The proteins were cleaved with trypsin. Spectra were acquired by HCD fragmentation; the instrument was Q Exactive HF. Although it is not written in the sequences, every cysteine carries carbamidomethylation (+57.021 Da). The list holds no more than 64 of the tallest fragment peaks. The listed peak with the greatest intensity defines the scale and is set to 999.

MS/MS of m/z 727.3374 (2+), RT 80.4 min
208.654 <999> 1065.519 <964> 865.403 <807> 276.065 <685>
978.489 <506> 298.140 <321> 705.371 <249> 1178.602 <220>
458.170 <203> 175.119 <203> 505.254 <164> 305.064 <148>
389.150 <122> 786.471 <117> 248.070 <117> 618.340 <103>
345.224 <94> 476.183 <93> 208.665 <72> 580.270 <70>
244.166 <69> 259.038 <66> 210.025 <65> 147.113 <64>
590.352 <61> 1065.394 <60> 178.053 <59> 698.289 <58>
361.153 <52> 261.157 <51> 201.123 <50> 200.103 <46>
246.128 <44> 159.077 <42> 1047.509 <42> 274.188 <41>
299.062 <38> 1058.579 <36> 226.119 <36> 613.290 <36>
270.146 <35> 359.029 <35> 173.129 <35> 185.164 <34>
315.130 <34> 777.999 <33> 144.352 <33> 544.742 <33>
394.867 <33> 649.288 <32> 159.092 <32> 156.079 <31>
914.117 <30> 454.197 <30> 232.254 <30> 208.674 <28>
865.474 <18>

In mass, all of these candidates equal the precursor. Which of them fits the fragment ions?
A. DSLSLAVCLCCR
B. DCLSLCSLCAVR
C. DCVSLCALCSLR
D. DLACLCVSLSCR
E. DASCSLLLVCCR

Result: B, DCLSLCSLCAVR. Matched b and y ions by option: 1 for A, 13 for B, 3 for C, 2 for D and 1 for E.

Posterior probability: 0.99
Peak labels:
173.129 int(LS-CO)
175.119 y1
201.123 int(LS)
248.070 a2
274.188 y2
276.065 b2
345.224 y3
361.153 a3
389.150 b3
458.170 b4-H2O
476.183 b4
505.254 y4
618.340 y5
705.371 y6
865.403 y7
978.489 y8
1047.509 y9-H2O
1065.519 y9
1178.602 y10